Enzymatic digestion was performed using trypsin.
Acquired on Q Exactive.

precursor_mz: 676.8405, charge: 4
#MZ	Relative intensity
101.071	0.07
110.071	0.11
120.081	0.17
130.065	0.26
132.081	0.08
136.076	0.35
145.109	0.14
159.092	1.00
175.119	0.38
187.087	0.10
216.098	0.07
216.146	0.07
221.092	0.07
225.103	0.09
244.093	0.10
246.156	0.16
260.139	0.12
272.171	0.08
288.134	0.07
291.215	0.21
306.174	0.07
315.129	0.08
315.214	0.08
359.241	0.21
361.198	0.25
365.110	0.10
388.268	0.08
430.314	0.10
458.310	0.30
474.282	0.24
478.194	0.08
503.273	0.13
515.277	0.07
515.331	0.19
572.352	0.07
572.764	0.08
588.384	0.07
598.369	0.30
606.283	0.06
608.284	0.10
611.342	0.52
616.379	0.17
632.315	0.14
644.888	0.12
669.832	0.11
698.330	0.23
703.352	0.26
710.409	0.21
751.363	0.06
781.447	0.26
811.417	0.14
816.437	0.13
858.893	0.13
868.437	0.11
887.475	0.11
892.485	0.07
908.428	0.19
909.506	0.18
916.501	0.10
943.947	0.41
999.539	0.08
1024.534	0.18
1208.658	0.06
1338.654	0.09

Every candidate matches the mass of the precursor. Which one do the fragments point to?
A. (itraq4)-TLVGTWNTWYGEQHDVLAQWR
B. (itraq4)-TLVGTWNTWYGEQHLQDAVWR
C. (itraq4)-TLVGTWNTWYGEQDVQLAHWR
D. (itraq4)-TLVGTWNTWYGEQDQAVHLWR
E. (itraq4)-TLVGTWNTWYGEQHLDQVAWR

Result: D, (itraq4)-TLVGTWNTWYGEQDQAVHLWR. Matching b and y ions: 13 for A, 13 for B, 13 for C, 18 for D and 13 for E.

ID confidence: confident, 99%
Peak annotations:
  101.071 Imm-Q
  110.071 Imm-H
  136.076 Imm-Y
  145.109 tag ion
  159.092 Imm-W
  175.119 y1
  216.098 internal NT
  221.092 internal YG
  244.093 internal QD
  246.156 b1
  260.139 internal TW-CO
  288.134 internal TW
  306.174 y4²⁺
  315.129 internal GEQ
  359.241 b2
  361.198 y2
  430.314 a3
  458.310 b3
  474.282 y3
  478.194 internal YGEQ
  515.331 b4
  588.384 a5
  598.369 b5-H2O
  611.342 y4
  616.379 b5
  632.315 y10-H2O²⁺
  669.832 y11²⁺
  710.409 y5
  751.363 y12²⁺
  781.447 y6
  892.485 y7-NH3
  909.506 y7
  916.501 b7
  999.539 b8-H2O
  1024.534 y8
  1338.654 y11